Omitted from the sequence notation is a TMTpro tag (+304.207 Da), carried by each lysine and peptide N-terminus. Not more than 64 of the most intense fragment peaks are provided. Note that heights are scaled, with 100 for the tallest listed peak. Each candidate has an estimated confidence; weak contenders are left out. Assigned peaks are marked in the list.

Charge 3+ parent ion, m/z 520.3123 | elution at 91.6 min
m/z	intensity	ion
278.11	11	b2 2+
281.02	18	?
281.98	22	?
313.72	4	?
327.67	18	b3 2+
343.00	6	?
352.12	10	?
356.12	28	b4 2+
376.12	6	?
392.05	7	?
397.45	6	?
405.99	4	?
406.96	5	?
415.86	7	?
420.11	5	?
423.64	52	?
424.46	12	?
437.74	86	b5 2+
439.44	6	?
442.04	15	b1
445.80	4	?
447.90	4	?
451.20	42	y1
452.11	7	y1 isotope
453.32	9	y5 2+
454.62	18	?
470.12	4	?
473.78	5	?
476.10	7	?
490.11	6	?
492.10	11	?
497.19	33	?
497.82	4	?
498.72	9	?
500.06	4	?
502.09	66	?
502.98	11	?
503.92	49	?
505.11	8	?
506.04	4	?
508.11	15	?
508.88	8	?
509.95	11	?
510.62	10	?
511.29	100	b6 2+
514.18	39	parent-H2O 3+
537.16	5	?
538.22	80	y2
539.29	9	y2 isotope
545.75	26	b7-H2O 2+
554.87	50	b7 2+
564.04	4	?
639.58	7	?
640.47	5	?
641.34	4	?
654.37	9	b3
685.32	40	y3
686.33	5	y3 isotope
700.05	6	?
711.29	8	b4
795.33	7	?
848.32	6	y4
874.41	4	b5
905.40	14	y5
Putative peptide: HIVGYFSK
Estimated probability: 99%
Modified residues: only the fixed ones; Molecular formula: C62[13C]14H117N13[15N]4O17; Monoisotopic mass: 1557.9164 Da; Intensity explained: 55%; Cleavages seen: 7 of 7; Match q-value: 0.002

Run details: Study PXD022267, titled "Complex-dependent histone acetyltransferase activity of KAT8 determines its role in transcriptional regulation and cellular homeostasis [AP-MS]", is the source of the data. Sample from Homo sapiens. Anti-FLAG M2 immunoprecipitation from THP-1 lysates, on-bead LysC/trypsin digestion, TMTpro 16-plex labelling, high-pH reversed-phase fractionation into superfractions; nanoAcquity UPLC, 50 cm EasySpray column, Orbitrap Fusion Lumos SPS-MS3. Sample conditions: strain: THP-1; material: cells, anti-FLAG immunoprecipitate; treatment: anti-FLAG pull-down; mixed bait: parental, FLAG-KANSL2, FLAG-KANSL3, FLAG-KAT8. Digestion of the proteins employed trypsin. Measured on Orbitrap Fusion Lumos (CID). Fragment m/z values are accurate only to about 0.5.